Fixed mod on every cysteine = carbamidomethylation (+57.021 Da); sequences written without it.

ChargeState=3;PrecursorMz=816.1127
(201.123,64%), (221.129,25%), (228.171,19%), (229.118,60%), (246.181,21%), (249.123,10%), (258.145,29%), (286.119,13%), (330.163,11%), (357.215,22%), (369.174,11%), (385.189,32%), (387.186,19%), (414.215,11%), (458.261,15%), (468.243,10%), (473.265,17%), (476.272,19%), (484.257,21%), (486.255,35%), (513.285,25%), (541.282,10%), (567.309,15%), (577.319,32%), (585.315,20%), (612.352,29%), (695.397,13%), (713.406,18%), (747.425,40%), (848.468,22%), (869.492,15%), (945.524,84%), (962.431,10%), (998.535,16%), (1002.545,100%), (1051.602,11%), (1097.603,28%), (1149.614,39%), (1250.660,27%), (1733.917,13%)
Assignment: VETGVVKPGMVVTFGPTGLTTEVK
Conf.: very high
Modifications: none
Elemental formula: C110H184N26O34S
Calculated mass: 2445.3189 Da
Mass error: -1.1 ppm
Bond coverage: 16 of 23
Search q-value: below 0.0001
Measured neutral mass: 2445.316 Da
Interpreted peaks: 246.181 = y2, 476.272 = y4, 577.319 = y5, 747.425 = y7, 848.468 = y8, 945.524 = y9, 473.265 = y9++, 1002.545 = y10, 1149.614 = y11, 1250.660 = y12, 1733.917 = y17, 229.118 = b2, 330.163 = b3, 387.186 = b4, 486.255 = b5, 357.215 = b7++, 998.535 = b10, 1097.603 = b11, 228.171 = y2-H2O, 458.261 = y4-H2O, 369.174 = b4-H2O, 468.243 = b5-H2O, 567.309 = b6-H2O, 201.123 = a2, 221.129 = int(TF-CO), 249.123 = int(TF), 258.145 = int(TGV), 286.119 = int(PGM), 385.189 = int(PGMV), 414.215 = int(KPGM), 484.257 = int(PGMVV)

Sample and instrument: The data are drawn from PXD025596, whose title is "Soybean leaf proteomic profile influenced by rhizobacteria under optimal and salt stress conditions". The sample analysed here came from Glycine max. Recorded for this sample: material: leaf; setting: growth chamber, vermiculite; time: 28 days after planting. Digestion of the proteins employed trypsin. The spectra were recorded on Q Exactive HF.